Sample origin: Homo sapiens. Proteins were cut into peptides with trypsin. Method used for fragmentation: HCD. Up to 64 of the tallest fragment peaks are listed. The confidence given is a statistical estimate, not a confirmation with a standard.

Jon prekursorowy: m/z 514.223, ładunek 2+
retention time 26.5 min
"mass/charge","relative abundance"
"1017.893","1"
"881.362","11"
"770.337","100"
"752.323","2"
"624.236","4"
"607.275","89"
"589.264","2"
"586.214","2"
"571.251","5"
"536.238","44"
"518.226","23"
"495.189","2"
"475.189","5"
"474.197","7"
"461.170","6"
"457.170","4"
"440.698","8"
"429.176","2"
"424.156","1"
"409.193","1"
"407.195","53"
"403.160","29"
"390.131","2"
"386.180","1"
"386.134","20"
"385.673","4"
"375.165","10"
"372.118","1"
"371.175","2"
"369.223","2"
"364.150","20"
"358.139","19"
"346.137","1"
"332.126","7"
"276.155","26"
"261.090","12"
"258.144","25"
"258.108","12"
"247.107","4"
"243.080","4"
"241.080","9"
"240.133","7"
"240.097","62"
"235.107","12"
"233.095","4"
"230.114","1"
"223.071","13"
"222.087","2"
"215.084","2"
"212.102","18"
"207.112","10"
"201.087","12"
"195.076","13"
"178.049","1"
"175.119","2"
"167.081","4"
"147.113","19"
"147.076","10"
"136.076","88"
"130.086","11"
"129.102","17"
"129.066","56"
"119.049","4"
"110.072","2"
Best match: EQYAEMEK (confidence 99%)
PTMs: none; Molecular formula: C43H66N10O17S; Backbone bonds with an ion: 6 of 7; Protein match: Biogenesis of lysosome-related organelles complex 1 subunit 5 (BLOC1S5, Q8TDH9); Protein's organism: Homo sapiens; Observed mass: 1026.431 Da; Order taken from the database: E1-Q2
Peak identities:
129.102 → y1-18
130.086 → y1-17
136.076 → Y immonium
147.113 → y1
201.087 → int. AE
207.112 → int. YA-28
230.114 → a2
233.095 → int. EM-28
235.107 → int. YA
240.097 → b2-18
241.080 → b2-17
243.080 → int. EM-18
258.108 → b2
258.144 → y2-18
261.090 → int. EM
276.155 → y2
332.126 → int. AEM
346.137 → int. YAE-18
364.150 → int. YAE
385.673 → y6^2+
390.131 → int. EME
403.160 → b3-18
407.195 → y3
440.698 → y7-18^2+
461.170 → int. AEME
474.197 → b4-18
495.189 → int. YAEM
518.226 → y4-18
536.238 → y4
589.264 → y5-18
607.275 → y5
752.323 → y6-18
770.337 → y6
881.362 → y7-17